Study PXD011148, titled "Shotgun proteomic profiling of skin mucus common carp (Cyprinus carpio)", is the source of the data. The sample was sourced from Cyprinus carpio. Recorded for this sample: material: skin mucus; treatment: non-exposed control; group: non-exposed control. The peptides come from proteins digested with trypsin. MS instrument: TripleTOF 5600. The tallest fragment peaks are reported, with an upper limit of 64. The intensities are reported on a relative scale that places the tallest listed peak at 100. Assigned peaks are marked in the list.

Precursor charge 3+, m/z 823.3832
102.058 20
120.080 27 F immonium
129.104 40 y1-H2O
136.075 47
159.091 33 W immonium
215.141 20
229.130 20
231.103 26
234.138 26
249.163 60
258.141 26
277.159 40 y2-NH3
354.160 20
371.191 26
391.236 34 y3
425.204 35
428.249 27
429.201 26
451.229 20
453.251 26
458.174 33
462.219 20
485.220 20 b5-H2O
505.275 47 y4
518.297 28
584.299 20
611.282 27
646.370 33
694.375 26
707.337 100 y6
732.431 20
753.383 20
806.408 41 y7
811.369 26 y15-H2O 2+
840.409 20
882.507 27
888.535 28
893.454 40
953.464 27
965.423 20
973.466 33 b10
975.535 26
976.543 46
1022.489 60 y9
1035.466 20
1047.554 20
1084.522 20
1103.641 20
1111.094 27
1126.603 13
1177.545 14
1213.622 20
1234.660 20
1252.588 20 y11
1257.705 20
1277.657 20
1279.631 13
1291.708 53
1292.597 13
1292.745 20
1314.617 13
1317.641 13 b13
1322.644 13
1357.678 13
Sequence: VAMNSVINGSWGTEESVSDNPFK, 0.90
Modified residues: none
Monoisotopic mass: 2467.1326 Da
Precursor error: -1.9 ppm
Backbone bonds with an ion: 8 of 22
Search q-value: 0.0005
Neutral mass: 2467.128 Da
Order not shown by the fragments: V1-S10, W11-G12, E15-S16, S18-D19, P21-K23